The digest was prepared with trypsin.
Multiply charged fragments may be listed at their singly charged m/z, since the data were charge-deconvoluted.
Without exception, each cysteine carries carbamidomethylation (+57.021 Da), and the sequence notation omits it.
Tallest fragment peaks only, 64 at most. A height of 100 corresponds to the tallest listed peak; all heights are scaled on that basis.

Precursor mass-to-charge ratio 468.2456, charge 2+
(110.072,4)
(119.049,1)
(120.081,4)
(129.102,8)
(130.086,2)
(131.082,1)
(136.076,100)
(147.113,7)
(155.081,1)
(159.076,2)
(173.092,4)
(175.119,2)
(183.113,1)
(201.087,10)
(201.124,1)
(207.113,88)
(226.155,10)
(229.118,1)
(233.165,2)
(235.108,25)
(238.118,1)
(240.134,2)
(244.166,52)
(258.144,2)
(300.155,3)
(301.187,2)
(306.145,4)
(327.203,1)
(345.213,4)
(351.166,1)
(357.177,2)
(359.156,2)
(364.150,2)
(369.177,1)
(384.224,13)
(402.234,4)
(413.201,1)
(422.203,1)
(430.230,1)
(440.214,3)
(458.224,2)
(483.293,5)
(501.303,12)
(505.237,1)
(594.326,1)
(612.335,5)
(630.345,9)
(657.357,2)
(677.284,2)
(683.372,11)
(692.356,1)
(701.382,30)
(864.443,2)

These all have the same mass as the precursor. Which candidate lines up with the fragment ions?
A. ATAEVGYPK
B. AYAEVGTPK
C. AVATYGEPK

The answer is AYAEVGTPK, option B. Matched b and y ions: 5 for A, 10 for B and 4 for C.

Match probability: 99%
Fragment ions: 129.102 = y1-H2O, 130.086 = y1-NH3, 131.082 = internal GT-CO, 136.076 = Imm-Y, 147.113 = y1, 159.076 = internal GT, 173.092 = internal AE-CO, 201.087 = internal AE, 201.124 = internal EV-CO, 207.113 = a2, 226.155 = y2-H2O, 229.118 = internal EV, 235.108 = b2, 240.134 = internal VGT-H2O, 244.166 = y2, 258.144 = internal VGT, 300.155 = internal AEV, 306.145 = b3, 327.203 = y3-H2O, 345.213 = y3, 357.177 = internal AEVG, 364.150 = internal YAE, 384.224 = y4-H2O, 402.234 = y4, 483.293 = y5-H2O, 501.303 = y5, 612.335 = y6-H2O, 630.345 = y6, 683.372 = y7-H2O, 701.382 = y7, 864.443 = y8